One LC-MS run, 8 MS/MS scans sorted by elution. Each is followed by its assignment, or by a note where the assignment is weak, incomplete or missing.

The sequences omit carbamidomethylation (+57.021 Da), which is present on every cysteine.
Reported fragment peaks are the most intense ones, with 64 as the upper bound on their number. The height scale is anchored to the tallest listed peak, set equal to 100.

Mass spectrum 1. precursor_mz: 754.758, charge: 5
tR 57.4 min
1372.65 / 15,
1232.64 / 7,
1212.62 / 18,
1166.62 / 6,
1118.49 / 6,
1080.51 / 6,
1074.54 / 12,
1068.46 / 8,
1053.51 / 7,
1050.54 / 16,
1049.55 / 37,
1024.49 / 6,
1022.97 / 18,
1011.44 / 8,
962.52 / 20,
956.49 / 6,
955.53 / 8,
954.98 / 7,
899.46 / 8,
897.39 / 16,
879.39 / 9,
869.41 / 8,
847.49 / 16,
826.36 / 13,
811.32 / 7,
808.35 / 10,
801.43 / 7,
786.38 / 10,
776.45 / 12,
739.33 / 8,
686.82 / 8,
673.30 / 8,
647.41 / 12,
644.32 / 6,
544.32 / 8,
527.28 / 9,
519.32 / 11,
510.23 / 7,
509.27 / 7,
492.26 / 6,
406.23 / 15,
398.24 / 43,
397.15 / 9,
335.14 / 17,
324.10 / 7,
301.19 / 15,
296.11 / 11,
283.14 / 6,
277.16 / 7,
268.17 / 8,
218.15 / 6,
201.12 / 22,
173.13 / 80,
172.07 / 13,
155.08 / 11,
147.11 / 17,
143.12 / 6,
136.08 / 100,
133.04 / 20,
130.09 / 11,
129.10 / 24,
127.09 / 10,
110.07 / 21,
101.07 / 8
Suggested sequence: SLGPHSCSANGPGLYLIHGSDLYCYSDAEKLSTAK isolated at M+1 (0.98)
Interpreted peaks:
110.07	immonium H
127.09	int. GP-CO
129.10	y1-H2O
130.09	y1-NH3
133.04	immonium C(cam)
136.08	immonium Y
147.11	y1
155.08	int. GP
172.07	int. NG
173.13	a2
201.12	b2
218.15	y2
268.17	int. LGP
277.16	int. LY
296.11	int. YC-CO
301.19	y3-H2O
324.10	int. YC
397.15	int. HGSD
406.23	y4
492.26	b5
519.32	y5
544.32	int. PGLYL
647.41	y6
686.82	y12++
776.45	y7
808.35	b8-H2O
826.36	b8
847.49	y8
879.39	b9-H2O
897.39	b9
962.52	y9
1011.44	b10
1022.97	y18++
1049.55	y10
1068.46	b11
1212.62	y11
1372.65	y12

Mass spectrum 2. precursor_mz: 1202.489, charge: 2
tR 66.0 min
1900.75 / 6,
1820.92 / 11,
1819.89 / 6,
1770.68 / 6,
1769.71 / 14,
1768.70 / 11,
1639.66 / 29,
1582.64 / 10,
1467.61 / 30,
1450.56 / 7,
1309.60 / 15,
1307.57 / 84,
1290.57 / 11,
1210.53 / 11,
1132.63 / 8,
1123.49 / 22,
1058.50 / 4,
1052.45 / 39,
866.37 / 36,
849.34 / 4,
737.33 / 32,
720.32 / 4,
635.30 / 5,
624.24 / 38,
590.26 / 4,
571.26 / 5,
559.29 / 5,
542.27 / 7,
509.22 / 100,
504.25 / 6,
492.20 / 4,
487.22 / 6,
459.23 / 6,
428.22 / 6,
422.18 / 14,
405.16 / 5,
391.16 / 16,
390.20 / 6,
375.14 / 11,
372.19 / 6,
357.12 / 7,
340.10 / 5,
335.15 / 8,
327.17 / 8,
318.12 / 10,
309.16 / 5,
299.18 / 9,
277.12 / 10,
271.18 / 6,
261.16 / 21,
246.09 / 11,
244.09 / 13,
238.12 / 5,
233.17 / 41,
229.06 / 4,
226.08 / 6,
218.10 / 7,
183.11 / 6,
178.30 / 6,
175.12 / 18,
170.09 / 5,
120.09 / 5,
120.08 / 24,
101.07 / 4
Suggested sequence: LFENMEGDCPSAWEIDSSCR isolated at M+1 (0.99)
Interpreted peaks:
120.08	immonium F
175.12	y1
218.10	int. NM-CO
226.08	int. EN-H2O
233.17	a2
244.09	int. EN
246.09	int. NM
261.16	b2
277.12	int. FE
318.12	y2-NH3
335.15	y2
357.12	int. ENM-H2O
372.19	b3-H2O
375.14	int. ENM
390.20	b3
391.16	int. FEN
405.16	y3-NH3
422.18	y3
487.22	b4-NH3
492.20	y4-NH3
504.25	b4
509.22	y4
571.26	int. PSAWE
624.24	y5
635.30	b5
737.33	y6
849.34	y7-NH3
866.37	y7
1052.45	y8
1123.49	y9
1210.53	y10
1307.57	y11
1467.61	y12
1582.64	y13
1639.66	y14
1768.70	y15
1769.71	y15 13C

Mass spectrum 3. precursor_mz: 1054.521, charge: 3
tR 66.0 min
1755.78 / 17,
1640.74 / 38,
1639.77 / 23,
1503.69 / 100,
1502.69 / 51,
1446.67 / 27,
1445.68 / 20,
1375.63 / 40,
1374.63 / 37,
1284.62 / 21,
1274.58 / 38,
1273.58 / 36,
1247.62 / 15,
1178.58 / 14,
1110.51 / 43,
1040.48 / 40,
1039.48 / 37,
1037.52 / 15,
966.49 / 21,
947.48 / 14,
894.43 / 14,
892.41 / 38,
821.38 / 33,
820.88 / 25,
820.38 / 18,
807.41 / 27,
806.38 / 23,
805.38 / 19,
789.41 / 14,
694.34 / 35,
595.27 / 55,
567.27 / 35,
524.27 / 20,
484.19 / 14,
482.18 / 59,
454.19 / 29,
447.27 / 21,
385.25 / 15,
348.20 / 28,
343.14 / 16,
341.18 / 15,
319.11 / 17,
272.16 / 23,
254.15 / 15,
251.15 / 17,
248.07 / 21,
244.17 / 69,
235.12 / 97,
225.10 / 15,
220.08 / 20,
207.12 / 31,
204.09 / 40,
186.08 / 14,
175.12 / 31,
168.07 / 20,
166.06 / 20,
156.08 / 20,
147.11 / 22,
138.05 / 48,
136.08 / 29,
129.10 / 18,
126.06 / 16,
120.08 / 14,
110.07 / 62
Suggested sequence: CSPHLVLSALLTDNHGATYAFSGSHYWR isolated at M+1 (0.80); alternatively CSPHLVLSALLTDN[+0.9840]HGATYAFSGSHYWR (0.10)
Interpreted peaks, assuming the first:
110.07	immonium H
120.08	immonium F
136.08	immonium Y
175.12	y1
220.08	a2
248.07	b2
254.15	int. LSA-H2O
272.16	int. LSA
348.20	int. PHL
385.25	int. LSAL
447.27	int. PHLV
454.19	a4
482.18	b4
524.27	y3
567.27	a5
595.27	b5
694.34	b6
789.41	b7-H2O
805.38	y6
806.38	y6 13C
820.38	y14++
820.88	y14++ 13C
821.38	y14++ 13C2
892.41	y7
947.48	b9-H2O
1039.48	y8
1040.48	y8 13C
1110.51	y9
1178.58	b22++
1273.58	y10
1274.58	y10 13C
1374.63	y11
1375.63	y11 13C
1445.68	y12
1502.69	y13
1503.69	y13 13C
1639.77	y14

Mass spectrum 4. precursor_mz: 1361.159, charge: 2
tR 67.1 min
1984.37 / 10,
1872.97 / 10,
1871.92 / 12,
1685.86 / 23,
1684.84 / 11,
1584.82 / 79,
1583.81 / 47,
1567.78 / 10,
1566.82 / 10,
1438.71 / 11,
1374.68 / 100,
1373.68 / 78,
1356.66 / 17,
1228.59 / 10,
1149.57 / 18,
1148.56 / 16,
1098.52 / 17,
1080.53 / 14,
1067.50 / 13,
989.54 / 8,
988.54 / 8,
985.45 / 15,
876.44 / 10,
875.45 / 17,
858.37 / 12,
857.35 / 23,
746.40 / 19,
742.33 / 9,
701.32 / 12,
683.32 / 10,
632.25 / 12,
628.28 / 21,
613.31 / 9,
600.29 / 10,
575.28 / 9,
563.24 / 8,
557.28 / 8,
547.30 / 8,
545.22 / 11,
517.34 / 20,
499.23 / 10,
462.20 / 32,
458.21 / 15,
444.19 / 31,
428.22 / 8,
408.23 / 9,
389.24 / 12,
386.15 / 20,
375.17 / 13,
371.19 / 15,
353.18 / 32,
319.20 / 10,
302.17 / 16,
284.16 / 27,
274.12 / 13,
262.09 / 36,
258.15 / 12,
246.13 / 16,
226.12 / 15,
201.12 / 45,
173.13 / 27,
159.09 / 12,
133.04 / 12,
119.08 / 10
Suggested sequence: SITCISGMWTPLPQCIENDKLEK isolated at M+1 (0.98)
Interpreted peaks:
133.04	immonium C(cam)
159.09	immonium W
173.13	a2
201.12	b2
258.15	y2-H2O
284.16	b3-H2O
302.17	b3
386.15	int. PQC
389.24	y3
444.19	b4-H2O
462.20	b4
499.23	int. LPQC
517.34	y4
557.28	b5-H2O
575.28	b5
701.32	b7-H2O
746.40	y6
875.45	y7
988.54	y8
989.54	y8 13C
1148.56	y9
1149.57	y9 13C
1356.66	y11-NH3
1373.68	y11
1374.68	y11 13C
1583.81	y13
1584.82	y13 13C
1684.84	y14
1685.86	y14 13C

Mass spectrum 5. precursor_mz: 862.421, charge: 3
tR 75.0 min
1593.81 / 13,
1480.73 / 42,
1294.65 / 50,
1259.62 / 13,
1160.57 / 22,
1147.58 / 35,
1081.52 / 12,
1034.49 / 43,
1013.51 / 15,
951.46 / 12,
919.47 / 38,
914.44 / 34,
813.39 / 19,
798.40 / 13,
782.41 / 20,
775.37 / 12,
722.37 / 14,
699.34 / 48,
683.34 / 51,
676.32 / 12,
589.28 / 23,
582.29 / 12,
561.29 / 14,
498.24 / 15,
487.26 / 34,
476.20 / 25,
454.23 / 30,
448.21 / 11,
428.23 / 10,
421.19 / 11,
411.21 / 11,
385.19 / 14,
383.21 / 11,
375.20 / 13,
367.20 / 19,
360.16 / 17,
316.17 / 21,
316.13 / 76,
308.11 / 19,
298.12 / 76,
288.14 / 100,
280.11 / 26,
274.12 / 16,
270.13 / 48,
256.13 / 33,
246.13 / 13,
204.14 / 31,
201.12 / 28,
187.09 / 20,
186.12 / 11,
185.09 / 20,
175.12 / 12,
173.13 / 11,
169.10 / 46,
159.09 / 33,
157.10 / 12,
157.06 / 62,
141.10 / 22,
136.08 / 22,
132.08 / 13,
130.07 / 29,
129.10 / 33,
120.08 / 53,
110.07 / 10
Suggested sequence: EWISPAFCLWFIDHVTQSYGK isolated at M+1 (0.99)
Interpreted peaks:
110.07	immonium H
120.08	immonium F
129.10	y1-H2O
136.08	immonium Y
141.10	int. PA-CO
157.10	int. SP-CO
159.09	immonium W
169.10	int. PA
173.13	int. IS-CO
185.09	int. SP
186.12	y2-H2O
201.12	int. IS
204.14	y2
246.13	int. CL-CO
256.13	int. SPA
274.12	int. CL
280.11	int. FC-CO
288.14	a2
298.12	b2-H2O
308.11	int. FC
316.13	b2
316.17	int. PAF
367.20	y3
411.21	b3-H2O
421.19	int. FCL
454.23	y4
476.20	int. PAFC
498.24	b4-H2O
582.29	y5
589.28	int. PAFCL
683.34	y6
775.37	int. PAFCLW
782.41	y7
813.39	b7-H2O
919.47	y8
951.46	b15++
1034.49	y9
1147.58	y10
1294.65	y11
1480.73	y12
1593.81	y13

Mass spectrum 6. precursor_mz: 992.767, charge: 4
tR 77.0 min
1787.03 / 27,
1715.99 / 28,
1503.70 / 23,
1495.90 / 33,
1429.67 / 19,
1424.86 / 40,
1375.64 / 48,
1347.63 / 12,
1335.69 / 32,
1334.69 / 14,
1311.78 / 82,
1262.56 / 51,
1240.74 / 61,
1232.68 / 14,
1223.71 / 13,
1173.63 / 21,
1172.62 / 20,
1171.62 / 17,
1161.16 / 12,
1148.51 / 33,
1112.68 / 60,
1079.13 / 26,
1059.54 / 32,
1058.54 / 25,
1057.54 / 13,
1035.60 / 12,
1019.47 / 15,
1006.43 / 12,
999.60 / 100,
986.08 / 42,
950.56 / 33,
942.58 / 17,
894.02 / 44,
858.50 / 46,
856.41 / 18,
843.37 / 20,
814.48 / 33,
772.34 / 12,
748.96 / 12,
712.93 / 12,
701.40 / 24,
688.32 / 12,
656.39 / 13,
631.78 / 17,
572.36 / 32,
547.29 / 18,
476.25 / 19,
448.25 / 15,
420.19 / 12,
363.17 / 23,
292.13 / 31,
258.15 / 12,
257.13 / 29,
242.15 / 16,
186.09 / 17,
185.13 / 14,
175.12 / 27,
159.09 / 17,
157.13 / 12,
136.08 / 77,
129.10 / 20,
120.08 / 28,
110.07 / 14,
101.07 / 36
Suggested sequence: AGQYLADHYENLQGSYSVAIAGYALAQLGKLEGNLLR isolated at M+1 (0.99)
Interpreted peaks:
101.07	a2
110.07	immonium H
136.08	immonium Y
157.13	int. LA-CO
175.12	y1
185.13	int. LA
186.09	int. GQ
242.15	int. LQ
257.13	b3
258.15	int. SVA
292.13	int. QY
363.17	int. AGYA
420.19	b4
476.25	int. QYLA
572.36	y5
631.78	b11++
656.39	y12++
688.32	b12++
701.40	y6
712.93	y13++
772.34	b14-NH3++
814.48	y7
856.41	b8
858.50	y16++
894.02	y17++
942.58	y8
950.56	y18++
986.08	y19++
999.60	y9
1035.60	y20++
1079.13	y21++
1112.68	y10
1148.51	b10
1223.71	y11-NH3
1232.68	y24++
1240.74	y11
1262.56	b11
1311.78	y12
1375.64	b12
1424.86	y13
1495.90	y14
1503.70	b13
1715.99	y16
1787.03	y17

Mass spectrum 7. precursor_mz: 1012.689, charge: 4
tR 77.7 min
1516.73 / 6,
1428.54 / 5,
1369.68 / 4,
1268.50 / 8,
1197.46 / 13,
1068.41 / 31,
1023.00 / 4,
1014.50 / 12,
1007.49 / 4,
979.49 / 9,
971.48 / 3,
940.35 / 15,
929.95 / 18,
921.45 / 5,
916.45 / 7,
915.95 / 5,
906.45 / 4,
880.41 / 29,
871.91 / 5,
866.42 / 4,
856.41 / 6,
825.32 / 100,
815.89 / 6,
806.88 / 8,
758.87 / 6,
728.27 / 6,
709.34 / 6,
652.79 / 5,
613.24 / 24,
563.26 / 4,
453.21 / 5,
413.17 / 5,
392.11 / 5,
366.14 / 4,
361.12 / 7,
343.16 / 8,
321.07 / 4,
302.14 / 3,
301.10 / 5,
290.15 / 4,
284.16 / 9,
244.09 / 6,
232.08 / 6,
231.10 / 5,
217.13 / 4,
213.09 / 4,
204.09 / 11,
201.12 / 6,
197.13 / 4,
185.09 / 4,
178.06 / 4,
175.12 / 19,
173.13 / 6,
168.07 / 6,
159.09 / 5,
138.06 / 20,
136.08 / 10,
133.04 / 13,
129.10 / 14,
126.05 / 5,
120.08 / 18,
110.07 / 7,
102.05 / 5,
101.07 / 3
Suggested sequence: FPSGTFEQICHLVNEVVSLTEACCAEGADPDCYDR isolated at M+1 (0.99)
Interpreted peaks:
101.07	immonium Q
102.05	immonium E
110.07	immonium H
120.08	immonium F
133.04	immonium C(cam)
136.08	immonium Y
173.13	int. SL-CO
175.12	y1
185.09	int. PS
201.12	int. SL
213.09	int. DP
217.13	a2
231.10	int. TE
232.08	int. AC
244.09	int. NE
290.15	y2
302.14	int. TEA
321.07	int. CC
343.16	int. VNE
361.12	int. EAC
392.11	int. ACC
413.17	y6++
453.21	y3
613.24	y4
652.79	b11++
709.34	b12++
728.27	y5
758.87	b13++
806.88	b14-H2O++
815.89	b14++
825.32	y6
871.91	b15-NH3++
880.41	b15++
929.95	b16++
940.35	y7
979.49	b17++
1007.49	b9
1023.00	b18++
1068.41	y9
1197.46	y10
1268.50	y11
1516.73	b13

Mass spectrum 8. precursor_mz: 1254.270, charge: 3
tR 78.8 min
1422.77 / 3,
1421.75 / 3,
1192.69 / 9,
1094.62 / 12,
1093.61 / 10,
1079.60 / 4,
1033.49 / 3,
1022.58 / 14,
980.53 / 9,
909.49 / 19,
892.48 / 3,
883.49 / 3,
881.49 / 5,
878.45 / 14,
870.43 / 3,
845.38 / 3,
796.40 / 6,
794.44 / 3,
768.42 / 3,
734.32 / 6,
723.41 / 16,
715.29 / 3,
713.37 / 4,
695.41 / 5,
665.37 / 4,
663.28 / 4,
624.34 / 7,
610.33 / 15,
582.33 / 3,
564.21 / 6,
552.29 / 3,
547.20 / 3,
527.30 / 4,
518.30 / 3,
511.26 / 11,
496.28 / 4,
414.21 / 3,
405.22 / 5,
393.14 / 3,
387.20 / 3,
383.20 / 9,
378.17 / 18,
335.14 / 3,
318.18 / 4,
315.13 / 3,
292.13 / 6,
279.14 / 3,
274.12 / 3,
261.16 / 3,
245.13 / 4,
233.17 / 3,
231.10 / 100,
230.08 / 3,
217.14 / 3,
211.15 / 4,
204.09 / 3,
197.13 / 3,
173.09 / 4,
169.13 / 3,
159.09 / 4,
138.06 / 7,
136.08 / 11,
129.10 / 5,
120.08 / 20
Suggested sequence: LPVGEQVWLAVNDYNGMVGTEGSDSVFSGFLLFPD isolated at M+1 (0.85); alternatively something else (0.15)
Interpreted peaks:
120.08	immonium F
136.08	immonium Y
159.09	immonium W
169.13	int. PV-CO
197.13	int. PV
211.15	b2
217.14	int. FP-CO
230.08	int. ND
231.10	y2
233.17	int. FL-CO
245.13	int. FP
261.16	int. FL
274.12	int. FSG-H2O
292.13	int. FSG
315.13	int. GEQ
318.18	int. GFL
335.14	int. YNG
378.17	y3
383.20	int. PVGE
393.14	int. NDY
405.22	int. SGFL
496.28	b5
511.26	int. PVGEQ
610.33	int. PVGEQV
624.34	b6
695.41	a7
723.41	b7
881.49	a8
909.49	b8
1022.58	b9
1093.61	b10
1094.62	b10 13C
1192.69	b11
1421.75	b13
1422.77	b13 13C

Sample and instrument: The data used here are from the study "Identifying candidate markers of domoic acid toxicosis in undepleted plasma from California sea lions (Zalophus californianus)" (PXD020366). The sample analysed here came from Zalophus californianus. Plasma diluted, reduced (DTT), alkylated (chloroacetamide), LysC/trypsin digested, C18 spin-column cleanup; nanoLC C18 65 min gradient on Orbitrap Fusion Lumos, positive mode, data-dependent HCD, high-resolution MS1 and MS2, label-free MS1 quantification. Sample details: material: plasma, undepleted. Digestion was done with trypsin. Mass spectrometer: Orbitrap Fusion Lumos.